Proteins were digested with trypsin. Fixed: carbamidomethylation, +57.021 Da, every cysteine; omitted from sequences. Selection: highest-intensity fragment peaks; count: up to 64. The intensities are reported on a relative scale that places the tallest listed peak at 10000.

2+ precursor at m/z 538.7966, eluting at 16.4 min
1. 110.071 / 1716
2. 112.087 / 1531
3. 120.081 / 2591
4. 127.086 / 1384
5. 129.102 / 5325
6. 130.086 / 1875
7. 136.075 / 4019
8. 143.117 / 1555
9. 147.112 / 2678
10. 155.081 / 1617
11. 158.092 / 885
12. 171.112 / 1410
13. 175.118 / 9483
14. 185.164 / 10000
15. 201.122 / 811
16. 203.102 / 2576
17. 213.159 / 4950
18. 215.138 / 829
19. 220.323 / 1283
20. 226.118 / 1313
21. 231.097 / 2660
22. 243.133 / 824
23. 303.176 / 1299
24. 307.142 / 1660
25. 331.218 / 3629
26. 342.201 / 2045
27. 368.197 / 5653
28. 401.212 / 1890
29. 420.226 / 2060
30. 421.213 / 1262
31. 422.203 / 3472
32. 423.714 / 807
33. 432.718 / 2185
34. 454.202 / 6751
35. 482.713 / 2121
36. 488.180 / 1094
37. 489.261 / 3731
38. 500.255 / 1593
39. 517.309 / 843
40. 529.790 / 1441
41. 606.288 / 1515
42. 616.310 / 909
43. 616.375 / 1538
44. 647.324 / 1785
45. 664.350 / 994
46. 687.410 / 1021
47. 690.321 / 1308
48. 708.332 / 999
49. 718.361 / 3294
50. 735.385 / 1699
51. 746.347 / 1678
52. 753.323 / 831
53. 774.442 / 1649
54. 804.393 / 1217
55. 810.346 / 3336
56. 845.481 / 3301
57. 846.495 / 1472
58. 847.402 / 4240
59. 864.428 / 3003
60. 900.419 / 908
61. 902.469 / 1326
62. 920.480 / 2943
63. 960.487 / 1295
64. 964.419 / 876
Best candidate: VLEAFGERR (99%)
Formula: C47H77N15O14
Theoretical neutral mass: 1075.5774 Da
Intensity explained: 47%
Order not fixed by the main ion series: F5-E7
Annotated peaks:
y1 175.118
y2 331.218
y5 664.350
y6 735.385
y6++ 368.197
y7 864.428
y7++ 432.718
y8++ 489.261
b2 213.159
b3 342.201
b8 902.469
y1-NH3 158.092
y4-NH3 500.255
y5-NH3 647.324
y6-NH3 718.361
y7-NH3 847.402
y7-H2O++ 423.714
y8-NH3 960.487
a2 185.164
precursor-H2O++ 529.790
LE-CO internal 215.138
LE internal 243.133
immonium R-NH3 112.087
immonium F 120.081